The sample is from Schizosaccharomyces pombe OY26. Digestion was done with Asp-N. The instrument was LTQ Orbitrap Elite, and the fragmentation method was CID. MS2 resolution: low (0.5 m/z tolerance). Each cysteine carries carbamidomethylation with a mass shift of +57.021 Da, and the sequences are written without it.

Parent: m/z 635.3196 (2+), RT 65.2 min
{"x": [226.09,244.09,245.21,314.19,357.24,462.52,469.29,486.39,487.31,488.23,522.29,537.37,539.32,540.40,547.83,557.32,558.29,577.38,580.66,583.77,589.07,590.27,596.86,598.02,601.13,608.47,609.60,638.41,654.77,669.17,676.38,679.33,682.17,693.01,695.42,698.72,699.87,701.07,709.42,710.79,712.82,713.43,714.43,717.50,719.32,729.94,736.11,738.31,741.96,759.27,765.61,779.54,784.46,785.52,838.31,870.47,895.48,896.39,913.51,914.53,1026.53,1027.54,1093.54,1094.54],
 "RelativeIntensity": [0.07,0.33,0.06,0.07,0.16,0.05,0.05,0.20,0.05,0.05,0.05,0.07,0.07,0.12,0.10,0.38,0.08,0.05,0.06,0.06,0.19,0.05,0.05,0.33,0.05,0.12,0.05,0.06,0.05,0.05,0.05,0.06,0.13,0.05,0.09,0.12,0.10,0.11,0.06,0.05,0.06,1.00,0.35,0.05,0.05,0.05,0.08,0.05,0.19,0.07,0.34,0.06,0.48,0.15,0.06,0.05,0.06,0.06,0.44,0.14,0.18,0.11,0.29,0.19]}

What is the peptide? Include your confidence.
DQIEAPKPDVTG (prob. 99%)

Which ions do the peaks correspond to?
y5 at 488.23 | y7 at 713.43 | y8 at 784.46 | y9 at 913.51 | y10 at 1026.53 | b2 at 244.09 | b3 at 357.24 | b4 at 486.39 | b5 at 557.32 | b10 at 1093.54 | b11^2 at 598.02 | y7-H2O at 695.42 | y9-H2O at 895.48 | y9-NH3 at 896.39 | b2-H2O at 226.09 | b4-NH3 at 469.29 | b5-H2O at 539.32 | b5-NH3 at 540.40 | b4 iso1 at 487.31 | b5 iso1 at 558.29 | y7 iso1 at 714.43 | y8 iso1 at 785.52 | y9 iso1 at 914.53 | y10 iso1 at 1027.54 | b10 iso1 at 1094.54

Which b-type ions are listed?
b2, b3, b4, b5, b10 and b11.

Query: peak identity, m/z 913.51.
You are looking at y9 at m/z 913.51, which corresponds to the last 9 residues (EAPKPDVTG), charge 1+.